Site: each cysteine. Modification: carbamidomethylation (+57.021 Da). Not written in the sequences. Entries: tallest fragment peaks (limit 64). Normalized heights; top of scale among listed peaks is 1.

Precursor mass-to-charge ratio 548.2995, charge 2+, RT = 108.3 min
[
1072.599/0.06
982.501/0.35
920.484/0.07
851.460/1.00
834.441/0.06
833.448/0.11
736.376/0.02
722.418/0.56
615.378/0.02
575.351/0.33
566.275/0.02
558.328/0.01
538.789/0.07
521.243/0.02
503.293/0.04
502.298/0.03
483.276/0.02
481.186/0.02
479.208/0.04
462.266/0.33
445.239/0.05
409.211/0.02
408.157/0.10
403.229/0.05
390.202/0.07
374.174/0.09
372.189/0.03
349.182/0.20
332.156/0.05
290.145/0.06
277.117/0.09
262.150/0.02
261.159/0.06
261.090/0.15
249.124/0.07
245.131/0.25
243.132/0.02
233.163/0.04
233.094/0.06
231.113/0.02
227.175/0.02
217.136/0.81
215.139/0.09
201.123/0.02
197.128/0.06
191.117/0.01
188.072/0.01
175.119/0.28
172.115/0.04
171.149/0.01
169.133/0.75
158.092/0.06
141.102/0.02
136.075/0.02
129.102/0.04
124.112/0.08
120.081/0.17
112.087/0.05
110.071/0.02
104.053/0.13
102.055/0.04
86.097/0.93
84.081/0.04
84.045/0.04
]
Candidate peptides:
1) IMEFLLSSR | confident, 99%
Mods: none
Matched intensity: 79%
Observed mass: 1094.584 Da
Ions assigned:
175.119 → y1
262.150 → y2
349.182 → y3
462.266 → y4
575.351 → y5
722.418 → y6
851.460 → y7
982.501 → y8
245.131 → b2
374.174 → b3
521.243 → b4
834.441 → b7
158.092 → y1-NH3
332.156 → y3-NH3
445.239 → y4-NH3
558.328 → y5-NH3
833.448 → y7-H2O
217.136 → a2
201.123 → int(LS)
227.175 → int(LL)
233.094 → int(ME-CO)
233.163 → int(FL-CO)
249.124 → int(EF-CO)
261.090 → int(ME)
261.159 → int(FL)
277.117 → int(EF)
372.189 → int(EFL-H2O)
390.202 → int(EFL)
408.157 → int(MEF)
84.045 → Imm-E-H2O
86.097 → Imm-L/I
102.055 → Imm-E
104.053 → Imm-M
112.087 → Imm-R-NH3
120.081 → Imm-F

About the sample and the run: Sample from Mytilus edulis. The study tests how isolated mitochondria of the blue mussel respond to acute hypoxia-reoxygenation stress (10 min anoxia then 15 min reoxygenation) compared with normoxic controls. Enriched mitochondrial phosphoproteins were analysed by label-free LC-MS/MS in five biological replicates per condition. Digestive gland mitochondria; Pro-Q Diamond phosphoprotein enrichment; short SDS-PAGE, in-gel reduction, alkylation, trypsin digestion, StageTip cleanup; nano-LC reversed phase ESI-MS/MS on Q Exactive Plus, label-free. Sample conditions: material: digestive gland mitochondria; extract: phosphoprotein enrichment; treatment: normoxic control. Digestion: trypsin.